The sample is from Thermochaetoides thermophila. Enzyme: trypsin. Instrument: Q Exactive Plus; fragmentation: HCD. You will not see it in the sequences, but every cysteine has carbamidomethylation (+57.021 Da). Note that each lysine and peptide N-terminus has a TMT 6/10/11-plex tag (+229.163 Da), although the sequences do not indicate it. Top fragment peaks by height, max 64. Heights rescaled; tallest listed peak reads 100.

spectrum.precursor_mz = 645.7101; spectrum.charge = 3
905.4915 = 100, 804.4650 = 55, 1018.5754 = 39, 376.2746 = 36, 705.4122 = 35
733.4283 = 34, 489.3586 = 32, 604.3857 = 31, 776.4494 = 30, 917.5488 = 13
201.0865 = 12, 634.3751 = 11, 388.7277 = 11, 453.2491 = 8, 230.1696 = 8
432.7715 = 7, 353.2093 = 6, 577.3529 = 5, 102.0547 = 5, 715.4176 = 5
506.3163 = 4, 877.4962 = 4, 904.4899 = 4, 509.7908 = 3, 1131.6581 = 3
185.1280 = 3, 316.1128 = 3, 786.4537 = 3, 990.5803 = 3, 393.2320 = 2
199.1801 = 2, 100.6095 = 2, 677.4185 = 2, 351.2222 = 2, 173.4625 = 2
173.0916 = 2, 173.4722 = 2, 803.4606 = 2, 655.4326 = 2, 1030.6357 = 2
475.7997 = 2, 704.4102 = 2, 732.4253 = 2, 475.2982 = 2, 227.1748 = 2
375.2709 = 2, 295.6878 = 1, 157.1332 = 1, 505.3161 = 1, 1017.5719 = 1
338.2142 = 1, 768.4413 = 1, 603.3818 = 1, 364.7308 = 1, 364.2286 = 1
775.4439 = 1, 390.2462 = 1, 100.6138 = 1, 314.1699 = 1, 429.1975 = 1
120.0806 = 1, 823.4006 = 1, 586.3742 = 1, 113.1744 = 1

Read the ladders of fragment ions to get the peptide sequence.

The neutral mass of the precursor (m/z 645.7101, 3+) is 1934.108 Da.

y ladder from the C-terminus, baseline water + proton = 19.018:
y1 376.2746: +357.2568 = K(+229.16)
y2 489.3586: +113.0840 = L/I
y3 604.3857: +115.0271 = D
y4 733.4283: +129.0426 = E
y5 804.4650: +71.0367 = A
y6 917.5488: +113.0838 = L/I
y7 1030.6357: +113.0869 = L/I
Step from the final y ion to the whole peptide (MH+): 904.48 = an unresolved gap

Series: b; read from: N-terminus; start: a proton (1.007):
b1 393.2320: +392.2247 = Y with the terminal +229.16
b2 506.3163: +113.0843 = L/I
b3 577.3529: +71.0366 = A
b4 634.3751: +57.0222 = G
b5 705.4122: +71.0371 = A
b6 776.4494: +71.0372 = A
b7 905.4915: +129.0421 = E
b8 1018.5754: +113.0839 = L/I
b9 1131.6581: +113.0827 = L/I

Calculated mass 1934.113 Da; matched peptide YLAGAAELIAEDLK. Telling L from I takes more than these masses.

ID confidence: 0.99
Assigned peaks:
| m/z | ion |
|---|---|
| 102.0547 | immonium E |
| 157.1332 | int LA-CO |
| 173.0916 | int AE-CO |
| 185.1280 | int LA |
| 199.1801 | int LI-CO |
| 201.0865 | int AE |
| 227.1748 | int LI |
| 230.1696 | whole tag |
| 314.1699 | int AEL |
| 316.1128 | int AED |
| 376.2746 | y1 |
| 393.2320 | b1 |
| 429.1975 | int IAED |
| 489.3586 | y2 |
| 506.3163 | b2 |
| 577.3529 | b3 |
| 586.3742 | y3-H2O |
| 604.3857 | y3 |
| 634.3751 | b4 |
| 677.4185 | a5 |
| 705.4122 | b5 |
| 715.4176 | y4-H2O |
| 733.4283 | y4 |
| 776.4494 | b6 |
| 786.4537 | y5-H2O |
| 804.4650 | y5 |
| 877.4962 | a7 |
| 905.4915 | b7 |
| 917.5488 | y6 |
| 990.5803 | a8 |
| 1018.5754 | b8 |
| 1030.6357 | y7 |
| 1131.6581 | b9 |